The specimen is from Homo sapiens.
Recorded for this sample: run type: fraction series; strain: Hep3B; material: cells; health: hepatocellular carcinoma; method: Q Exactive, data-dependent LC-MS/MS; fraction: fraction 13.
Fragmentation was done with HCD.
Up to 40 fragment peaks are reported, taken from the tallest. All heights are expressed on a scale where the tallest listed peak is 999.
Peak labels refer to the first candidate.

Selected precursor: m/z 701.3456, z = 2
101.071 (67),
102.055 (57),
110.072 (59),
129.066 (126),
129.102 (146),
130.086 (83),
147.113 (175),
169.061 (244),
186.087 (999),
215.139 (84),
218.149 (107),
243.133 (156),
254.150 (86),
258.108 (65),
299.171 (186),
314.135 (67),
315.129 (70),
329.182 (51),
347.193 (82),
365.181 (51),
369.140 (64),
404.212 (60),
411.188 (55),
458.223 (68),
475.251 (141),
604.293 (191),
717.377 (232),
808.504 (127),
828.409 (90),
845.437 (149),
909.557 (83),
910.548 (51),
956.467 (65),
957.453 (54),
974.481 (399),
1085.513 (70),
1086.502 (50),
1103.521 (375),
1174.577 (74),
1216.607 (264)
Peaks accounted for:
147.113 y1 +K
218.149 y2 +A
347.193 y3 +E
475.251 y4 +Q
604.293 y5 +E
717.377 y6 +L
845.437 y7 +Q
974.481 y8 +E
1103.521 y9 +E
1216.607 y10 +L
186.087 b2 +GQ
299.171 b3 +L
129.102 y1-18
130.086 y1-17
329.182 y3-18
458.223 y4-17
828.409 y7-17
956.467 y8-18
957.453 y8-17
1085.513 y9-18
1086.502 y9-17
169.061 b2-17
411.188 b4-17
215.139 int. LE-28
243.133 int. LE
258.108 int. EQ
101.071 immonium Q
102.055 immonium E
Assignment: GQLEEQLEQEAK
Probability correct: 99%
Modifications: none
Chemical formula: C58H96N16O24
Monoisotopic mass: 1400.6783 Da
Precursor mass error: -1.2 ppm
Cleavages seen: 10 of 11
Observed mass: 1400.677 Da
Order not shown by the fragments: G1-Q2